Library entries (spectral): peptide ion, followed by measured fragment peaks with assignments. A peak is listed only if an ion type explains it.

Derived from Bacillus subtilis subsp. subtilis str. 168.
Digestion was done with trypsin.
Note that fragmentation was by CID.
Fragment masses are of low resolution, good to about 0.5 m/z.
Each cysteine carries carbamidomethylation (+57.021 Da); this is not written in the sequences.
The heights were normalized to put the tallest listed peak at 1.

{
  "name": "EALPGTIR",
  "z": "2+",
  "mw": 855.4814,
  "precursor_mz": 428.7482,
  "mz_array": [183.0,201.0,272.1,288.2,296.1,314.1,389.4,411.3,419.7,446.2,543.3,551.3],
  "intensity_array": [0.028,0.055,0.966,0.095,0.216,0.122,0.030,0.063,1.000,0.082,0.832,0.088],
  "assignment": ["b2-H2O","b2","y5^2+","y2","b3-H2O","b3","y3","b4","p-H2O^2+","y4","y5","b6-H2O"]
}
ID confidence: 0.99